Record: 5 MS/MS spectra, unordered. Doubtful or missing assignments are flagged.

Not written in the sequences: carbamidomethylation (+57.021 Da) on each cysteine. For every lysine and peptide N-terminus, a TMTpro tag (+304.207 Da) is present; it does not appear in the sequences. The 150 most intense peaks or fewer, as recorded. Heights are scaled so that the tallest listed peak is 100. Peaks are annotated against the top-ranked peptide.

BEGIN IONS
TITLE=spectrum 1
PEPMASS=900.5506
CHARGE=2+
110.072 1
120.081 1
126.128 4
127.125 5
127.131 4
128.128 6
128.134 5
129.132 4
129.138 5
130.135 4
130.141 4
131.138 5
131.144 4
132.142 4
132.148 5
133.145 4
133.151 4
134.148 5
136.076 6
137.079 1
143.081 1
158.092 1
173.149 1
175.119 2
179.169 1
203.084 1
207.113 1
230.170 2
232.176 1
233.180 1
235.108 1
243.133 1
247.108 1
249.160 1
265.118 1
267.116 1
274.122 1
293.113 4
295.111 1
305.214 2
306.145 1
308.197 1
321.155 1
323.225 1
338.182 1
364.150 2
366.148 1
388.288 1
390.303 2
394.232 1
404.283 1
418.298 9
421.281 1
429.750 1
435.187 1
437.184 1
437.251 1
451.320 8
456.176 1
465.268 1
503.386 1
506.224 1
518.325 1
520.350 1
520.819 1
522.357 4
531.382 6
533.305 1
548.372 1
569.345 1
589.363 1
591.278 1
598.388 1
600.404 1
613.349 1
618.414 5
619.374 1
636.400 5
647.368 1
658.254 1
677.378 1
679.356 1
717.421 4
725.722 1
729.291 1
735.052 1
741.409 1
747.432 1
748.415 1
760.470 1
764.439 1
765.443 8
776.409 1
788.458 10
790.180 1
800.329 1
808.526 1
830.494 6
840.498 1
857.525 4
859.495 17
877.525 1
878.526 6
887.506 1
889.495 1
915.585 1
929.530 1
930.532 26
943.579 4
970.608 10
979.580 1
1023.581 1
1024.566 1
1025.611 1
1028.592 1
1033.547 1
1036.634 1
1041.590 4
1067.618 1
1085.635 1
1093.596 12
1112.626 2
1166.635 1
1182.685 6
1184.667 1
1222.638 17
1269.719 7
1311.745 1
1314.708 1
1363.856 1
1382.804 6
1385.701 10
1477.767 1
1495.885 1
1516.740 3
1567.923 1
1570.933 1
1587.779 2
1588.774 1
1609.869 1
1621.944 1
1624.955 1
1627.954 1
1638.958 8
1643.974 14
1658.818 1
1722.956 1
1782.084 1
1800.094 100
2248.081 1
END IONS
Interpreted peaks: 175.119 -> y1 +R; 338.182 -> y2 +Y; 437.251 -> y3 +V; 760.470 -> y6 +PLI; 857.525 -> y7 +P; 970.608 -> y8 +L; 1085.635 -> y9 +D; 1182.685 -> y10 +P; 1269.719 -> y11 +S; 1382.804 -> y12 +I; 418.298 -> b1 +L; 531.382 -> b2 +I; 618.414 -> b3 +S; 830.494 -> b5 +PD; 943.579 -> b6 +L; 1363.856 -> b10; 158.092 -> y1-NH3; 321.155 -> y2-NH3; 533.305 -> y4-NH3; 840.498 -> y7-NH3; 1067.618 -> y9-H2O; 600.404 -> b3-H2O; 390.303 -> a1; 503.386 -> a2; 915.585 -> a6; 1800.094 -> parent; 308.197 -> int LPP; 421.281 -> int LPPL; 520.350 -> int PPLIV; 136.076 -> imm(Y); 305.214 -> cleaved tag; 126.128 -> tag reporter; 127.125 -> tag reporter; 127.131 -> tag reporter; 128.128 -> tag reporter; 128.134 -> tag reporter; 129.132 -> tag reporter; 129.138 -> tag reporter; 130.135 -> tag reporter; 130.141 -> tag reporter; 131.138 -> tag reporter; 131.144 -> tag reporter; 132.142 -> tag reporter; 132.148 -> tag reporter; 133.145 -> tag reporter; 133.151 -> tag reporter; 134.148 -> tag reporter; 137.079 -> imm(Y) isotope
Best candidate: LISPDLPPLIVYR
Estimated probability: 99%
Chemical formula: C80[13C]7H143N17[15N]2O21; Protein: Biogenesis of lysosome-related organelles complex 1 subunit 3 (BLOC1S3, A0A9F2NGP5); Species: Python bivittatus; Precursor neutral mass: 1799.087 Da

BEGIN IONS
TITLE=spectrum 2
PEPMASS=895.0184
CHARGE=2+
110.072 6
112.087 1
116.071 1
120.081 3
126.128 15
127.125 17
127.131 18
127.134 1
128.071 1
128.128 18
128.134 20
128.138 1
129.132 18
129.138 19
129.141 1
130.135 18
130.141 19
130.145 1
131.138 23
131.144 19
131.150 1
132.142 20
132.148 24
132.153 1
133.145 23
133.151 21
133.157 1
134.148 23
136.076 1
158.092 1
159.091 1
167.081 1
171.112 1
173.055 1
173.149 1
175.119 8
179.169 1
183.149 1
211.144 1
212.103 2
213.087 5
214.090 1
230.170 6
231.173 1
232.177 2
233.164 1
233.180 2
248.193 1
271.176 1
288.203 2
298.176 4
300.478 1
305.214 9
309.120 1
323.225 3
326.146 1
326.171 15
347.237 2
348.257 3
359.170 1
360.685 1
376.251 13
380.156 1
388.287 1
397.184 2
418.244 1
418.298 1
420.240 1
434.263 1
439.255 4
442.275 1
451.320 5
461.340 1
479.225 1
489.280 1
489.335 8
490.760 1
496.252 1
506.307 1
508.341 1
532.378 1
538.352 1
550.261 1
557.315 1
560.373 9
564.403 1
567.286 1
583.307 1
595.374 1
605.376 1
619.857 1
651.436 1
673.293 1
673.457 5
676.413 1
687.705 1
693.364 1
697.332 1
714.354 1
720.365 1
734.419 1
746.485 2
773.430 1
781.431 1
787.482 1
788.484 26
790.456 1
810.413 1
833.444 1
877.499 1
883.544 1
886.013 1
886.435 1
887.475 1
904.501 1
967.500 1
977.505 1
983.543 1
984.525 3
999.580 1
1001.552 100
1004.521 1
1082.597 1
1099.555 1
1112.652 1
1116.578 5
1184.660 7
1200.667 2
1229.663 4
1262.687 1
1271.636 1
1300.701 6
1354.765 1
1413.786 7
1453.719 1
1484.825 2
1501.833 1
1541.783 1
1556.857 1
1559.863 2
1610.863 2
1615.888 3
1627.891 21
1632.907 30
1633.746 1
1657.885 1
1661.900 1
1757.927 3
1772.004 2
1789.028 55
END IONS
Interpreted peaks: 175.119 -> y1 +R; 288.203 -> y2 +L; 506.307 -> y4 +AF; 605.376 -> y5 +V; 676.413 -> y6 +A; 790.456 -> y7 +N; 904.501 -> y8 +N; 1001.552 -> y9 +P; 1116.578 -> y10 +D; 1229.663 -> y11 +L; 1300.701 -> y12 +A; 1413.786 -> y13 +L; 376.251 -> b1 +A; 489.335 -> b2 +L; 560.373 -> b3 +A; 673.457 -> b4 +L; 788.484 -> b5 +D; 999.580 -> b7 +PN; 1184.660 -> b9 +NA; 1354.765 -> b11 +VA; 1501.833 -> b12 +F; 158.092 -> y1-NH3; 271.176 -> y2-NH3; 418.244 -> y3-NH3; 489.280 -> y4-NH3; 773.430 -> y7-NH3; 887.475 -> y8-NH3; 984.525 -> y9-NH3; 1099.555 -> y10-NH3; 348.257 -> a1; 461.340 -> a2; 532.378 -> a3; 886.013 -> parent-H2O++; 1789.028 -> parent; 171.112 -> int AV; 212.103 -> int PN; 213.087 -> int DP; 326.146 -> int PNN; 326.171 -> int LDP; 397.184 -> int PNNA; 496.252 -> int PNNAV; 567.286 -> int PNNAVA; 112.087 -> imm(R-NH3); 120.081 -> imm(F); 305.214 -> cleaved tag; 126.128 -> tag reporter; 127.125 -> tag reporter; 127.131 -> tag reporter; 127.134 -> tag reporter; 128.128 -> tag reporter; 128.134 -> tag reporter; 128.138 -> tag reporter; 129.132 -> tag reporter; 129.138 -> tag reporter; 129.141 -> tag reporter; 130.135 -> tag reporter; 130.141 -> tag reporter; 130.145 -> tag reporter; 131.138 -> tag reporter; 131.144 -> tag reporter; 131.150 -> tag reporter; 132.142 -> tag reporter; 132.148 -> tag reporter; 132.153 -> tag reporter; 133.145 -> tag reporter; 133.151 -> tag reporter; 133.157 -> tag reporter; 134.148 -> tag reporter; 214.090 -> int DP isotope
Best candidate: ALALDPNNAVAFLR
Estimated probability: 99%
Chemical formula: C75[13C]7H134N20[15N]2O22; Protein: Protein SGT1 homolog (SUGT1, A0A9F5N450); Species: Python bivittatus; Precursor neutral mass: 1788.022 Da

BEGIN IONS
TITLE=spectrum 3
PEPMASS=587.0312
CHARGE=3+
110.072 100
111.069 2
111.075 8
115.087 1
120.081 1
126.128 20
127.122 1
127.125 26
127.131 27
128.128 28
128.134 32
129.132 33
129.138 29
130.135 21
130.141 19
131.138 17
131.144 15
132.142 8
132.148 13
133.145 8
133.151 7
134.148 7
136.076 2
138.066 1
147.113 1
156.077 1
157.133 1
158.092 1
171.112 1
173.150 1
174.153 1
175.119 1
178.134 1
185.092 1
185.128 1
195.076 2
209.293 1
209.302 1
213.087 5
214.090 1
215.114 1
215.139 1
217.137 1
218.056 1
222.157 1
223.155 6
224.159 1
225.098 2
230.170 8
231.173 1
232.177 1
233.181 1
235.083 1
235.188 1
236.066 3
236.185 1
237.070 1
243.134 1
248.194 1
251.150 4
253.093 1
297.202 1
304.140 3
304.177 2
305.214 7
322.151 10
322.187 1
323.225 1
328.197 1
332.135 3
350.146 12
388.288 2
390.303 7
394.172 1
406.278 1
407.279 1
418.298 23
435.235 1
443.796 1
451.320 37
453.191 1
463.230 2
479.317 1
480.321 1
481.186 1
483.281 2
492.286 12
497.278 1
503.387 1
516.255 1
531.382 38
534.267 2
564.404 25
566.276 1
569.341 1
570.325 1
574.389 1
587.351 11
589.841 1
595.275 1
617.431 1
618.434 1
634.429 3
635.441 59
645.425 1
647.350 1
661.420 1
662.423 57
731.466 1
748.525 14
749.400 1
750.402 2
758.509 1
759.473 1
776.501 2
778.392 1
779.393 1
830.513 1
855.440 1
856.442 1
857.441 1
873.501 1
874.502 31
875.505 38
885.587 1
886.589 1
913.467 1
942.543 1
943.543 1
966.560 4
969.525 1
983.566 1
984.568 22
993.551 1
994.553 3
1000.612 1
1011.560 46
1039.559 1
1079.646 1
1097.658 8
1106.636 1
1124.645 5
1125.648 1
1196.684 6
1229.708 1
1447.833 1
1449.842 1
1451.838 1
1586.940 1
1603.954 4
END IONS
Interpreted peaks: 451.320 -> y1 +K; 564.404 -> y2 +I; 635.441 -> y3 +A; 748.525 -> y4 +I; 885.587 -> y5 +H; 1000.612 -> y6 +D; 1097.658 -> y7 +P; 418.298 -> b1 +I; 531.382 -> b2 +L; 662.423 -> b3 +M; 759.473 -> b4 +P; 874.502 -> b5 +D; 1011.560 -> b6 +H; 1124.645 -> b7 +I; 617.431 -> y3-H2O; 1079.646 -> y7-H2O; 993.551 -> b6-H2O; 497.278 -> b6-H2O++; 1106.636 -> b7-H2O; 390.303 -> a1; 503.387 -> a2; 634.429 -> a3; 983.566 -> a6; 157.133 -> int IA-CO; 185.092 -> int PD-CO; 185.128 -> int IA; 213.087 -> int PD; 223.155 -> int HI-CO; 225.098 -> int DH-CO; 251.150 -> int HI; 253.093 -> int DH; 322.187 -> int HIA; 350.146 -> int PDH; 463.230 -> int PDHI; 481.186 -> int MPDH; 534.267 -> int PDHIA; 647.350 -> int PDHIAI; 110.072 -> imm(H); 305.214 -> cleaved tag; 126.128 -> tag reporter; 127.122 -> tag reporter; 127.125 -> tag reporter; 127.131 -> tag reporter; 128.128 -> tag reporter; 128.134 -> tag reporter; 129.132 -> tag reporter; 129.138 -> tag reporter; 130.135 -> tag reporter; 130.141 -> tag reporter; 131.138 -> tag reporter; 131.144 -> tag reporter; 132.142 -> tag reporter; 132.148 -> tag reporter; 133.145 -> tag reporter; 133.151 -> tag reporter; 134.148 -> tag reporter; 111.075 -> imm(H) isotope; 214.090 -> int PD isotope; 224.159 -> int HI-CO isotope; 1125.648 -> b7 isotope
Best candidate: ILMPDHIAIK
Estimated probability: 99%
Chemical formula: C69[13C]14H141N15[15N]4O19S; Protein: Titin (TTN, A0A9F5I8Y1); Species: Python bivittatus; Precursor neutral mass: 1758.072 Da

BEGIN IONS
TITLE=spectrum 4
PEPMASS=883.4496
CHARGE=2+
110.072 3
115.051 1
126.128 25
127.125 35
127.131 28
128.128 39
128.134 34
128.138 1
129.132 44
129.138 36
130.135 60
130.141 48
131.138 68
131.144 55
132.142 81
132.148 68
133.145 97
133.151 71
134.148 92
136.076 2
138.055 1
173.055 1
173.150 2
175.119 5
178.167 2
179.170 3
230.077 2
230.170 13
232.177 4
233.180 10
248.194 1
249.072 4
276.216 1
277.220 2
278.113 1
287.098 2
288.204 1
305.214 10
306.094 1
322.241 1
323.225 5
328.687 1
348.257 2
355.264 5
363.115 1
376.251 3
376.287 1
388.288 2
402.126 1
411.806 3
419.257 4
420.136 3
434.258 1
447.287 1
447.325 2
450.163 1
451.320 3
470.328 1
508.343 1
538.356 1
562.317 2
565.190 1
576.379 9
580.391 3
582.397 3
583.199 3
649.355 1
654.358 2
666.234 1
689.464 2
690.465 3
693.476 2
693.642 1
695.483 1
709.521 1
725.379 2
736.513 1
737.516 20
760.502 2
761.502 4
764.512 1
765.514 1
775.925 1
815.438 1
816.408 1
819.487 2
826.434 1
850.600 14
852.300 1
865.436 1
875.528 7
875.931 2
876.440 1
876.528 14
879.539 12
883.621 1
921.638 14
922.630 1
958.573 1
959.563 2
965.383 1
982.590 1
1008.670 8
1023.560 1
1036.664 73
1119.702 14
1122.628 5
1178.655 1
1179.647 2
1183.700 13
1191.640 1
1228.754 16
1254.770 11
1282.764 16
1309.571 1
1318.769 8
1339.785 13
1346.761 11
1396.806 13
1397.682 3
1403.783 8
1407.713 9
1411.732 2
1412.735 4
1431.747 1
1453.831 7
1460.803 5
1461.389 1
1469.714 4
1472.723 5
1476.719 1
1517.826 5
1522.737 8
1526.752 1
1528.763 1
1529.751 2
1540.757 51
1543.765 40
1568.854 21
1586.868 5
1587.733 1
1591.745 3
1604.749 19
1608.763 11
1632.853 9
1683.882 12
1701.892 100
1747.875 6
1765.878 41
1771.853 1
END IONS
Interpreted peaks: 249.072 -> y2 +DD; 306.094 -> y3 +G; 363.115 -> y4 +G; 420.136 -> y5 +G; 583.199 -> y6 +Y; 737.516 -> b1 +K; 850.600 -> b2 +L; 921.638 -> b3 +A; 1036.664 -> b4 +D; 1183.700 -> b5 +M(ox); 1346.761 -> b6 +Y; 1403.783 -> b7 +G; 1460.803 -> b8 +G; 1517.826 -> b9 +G; 1632.853 -> b10 +D; 402.126 -> y5-H2O; 565.190 -> y6-H2O; 666.234 -> y7-CH4SO; 852.300 -> y9-CH4SO; 965.383 -> y10-CH4SO; 1119.702 -> b5-CH4SO; 1282.764 -> b6-CH4SO; 1339.785 -> b7-CH4SO; 1396.806 -> b8-CH4SO; 1453.831 -> b9-CH4SO; 1568.854 -> b10-CH4SO; 709.521 -> a1; 1008.670 -> a4; 1318.769 -> a6; 230.077 -> int GGD; 278.113 -> int YGG; 287.098 -> int GGGD; 136.076 -> imm(Y); 305.214 -> cleaved tag; 126.128 -> tag reporter; 127.125 -> tag reporter; 127.131 -> tag reporter; 128.128 -> tag reporter; 128.134 -> tag reporter; 128.138 -> tag reporter; 129.132 -> tag reporter; 129.138 -> tag reporter; 130.135 -> tag reporter; 130.141 -> tag reporter; 131.138 -> tag reporter; 131.144 -> tag reporter; 132.142 -> tag reporter; 132.148 -> tag reporter; 133.145 -> tag reporter; 133.151 -> tag reporter; 134.148 -> tag reporter
Best candidate: KLADM(ox)YGGGDD
Estimated probability: 99%
Chemical formula: C63[13C]14H122N14[15N]4O26S; Protein: Cadherin-2 (CDH2, A0A9F2WDX5); Species: Python bivittatus; Precursor neutral mass: 1764.885 Da

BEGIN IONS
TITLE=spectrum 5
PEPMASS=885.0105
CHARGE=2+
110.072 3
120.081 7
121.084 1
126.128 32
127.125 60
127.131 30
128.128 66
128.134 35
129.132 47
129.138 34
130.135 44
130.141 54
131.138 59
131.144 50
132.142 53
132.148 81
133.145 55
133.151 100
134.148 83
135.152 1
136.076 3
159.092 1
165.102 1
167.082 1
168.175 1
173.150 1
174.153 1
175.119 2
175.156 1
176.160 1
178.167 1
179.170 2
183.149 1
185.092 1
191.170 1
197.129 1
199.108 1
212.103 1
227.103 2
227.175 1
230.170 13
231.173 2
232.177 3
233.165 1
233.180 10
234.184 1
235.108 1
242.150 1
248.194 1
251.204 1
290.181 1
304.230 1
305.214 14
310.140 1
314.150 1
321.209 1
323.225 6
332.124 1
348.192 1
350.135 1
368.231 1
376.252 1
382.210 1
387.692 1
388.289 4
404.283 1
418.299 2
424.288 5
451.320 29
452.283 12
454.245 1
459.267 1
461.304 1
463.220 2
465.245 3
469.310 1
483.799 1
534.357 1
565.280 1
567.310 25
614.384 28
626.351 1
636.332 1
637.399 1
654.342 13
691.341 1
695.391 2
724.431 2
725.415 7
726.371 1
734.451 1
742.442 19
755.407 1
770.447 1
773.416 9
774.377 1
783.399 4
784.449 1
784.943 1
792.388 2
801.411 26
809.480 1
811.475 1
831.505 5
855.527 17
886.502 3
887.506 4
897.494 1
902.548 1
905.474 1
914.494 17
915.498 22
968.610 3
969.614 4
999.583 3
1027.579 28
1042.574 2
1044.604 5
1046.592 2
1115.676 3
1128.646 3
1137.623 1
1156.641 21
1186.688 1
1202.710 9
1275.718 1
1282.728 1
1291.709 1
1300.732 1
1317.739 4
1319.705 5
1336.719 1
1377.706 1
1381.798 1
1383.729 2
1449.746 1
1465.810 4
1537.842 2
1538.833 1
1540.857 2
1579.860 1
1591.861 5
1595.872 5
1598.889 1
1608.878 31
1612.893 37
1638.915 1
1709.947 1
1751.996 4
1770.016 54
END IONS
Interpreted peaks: 451.320 -> y1 +K; 614.384 -> y2 +Y; 742.442 -> y3 +Q; 855.527 -> y4 +L; 968.610 -> y5 +L; 1115.676 -> y6 +F; 1202.710 -> y7 +S; 1317.739 -> y8 +D; 452.283 -> b1 +F; 567.310 -> b2 +D; 654.342 -> b3 +S; 801.411 -> b4 +F; 914.494 -> b5 +L; 1027.579 -> b6 +L; 724.431 -> y3-H2O; 725.415 -> y3-NH3; 636.332 -> b3-H2O; 783.399 -> b4-H2O; 1137.623 -> b7-H2O; 424.288 -> a1; 626.351 -> a3; 773.416 -> a4; 886.502 -> a5; 999.583 -> a6; 227.175 -> int LL; 235.108 -> int SF; 242.150 -> int LQ; 332.124 -> int DSF-H2O; 348.192 -> int SFL; 350.135 -> int DSF; 463.220 -> int DSFL; 120.081 -> imm(F); 136.076 -> imm(Y); 305.214 -> cleaved tag; 126.128 -> tag reporter; 127.125 -> tag reporter; 127.131 -> tag reporter; 128.128 -> tag reporter; 128.134 -> tag reporter; 129.132 -> tag reporter; 129.138 -> tag reporter; 130.135 -> tag reporter; 130.141 -> tag reporter; 131.138 -> tag reporter; 131.144 -> tag reporter; 132.142 -> tag reporter; 132.148 -> tag reporter; 133.145 -> tag reporter; 133.151 -> tag reporter; 134.148 -> tag reporter; 135.152 -> tag reporter; 121.084 -> imm(F) isotope; 969.614 -> y5 isotope
Best candidate: FDSFLLQYK
Estimated probability: 45%
Lower-ranked matches: FDSFIIQYK 45%; FDSFLIQYK 5%
I/L variants: identical fragment masses.
Precursor neutral mass: 1768.006 Da

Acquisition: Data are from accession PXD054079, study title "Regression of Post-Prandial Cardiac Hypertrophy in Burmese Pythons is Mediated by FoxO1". Sampled organism(s): Python bivittatus. The proteins underwent trypsin digestion. The mass spectrometer was Q Exactive HF-X. The software merged each recognised isotope cluster into one peak at charge 1.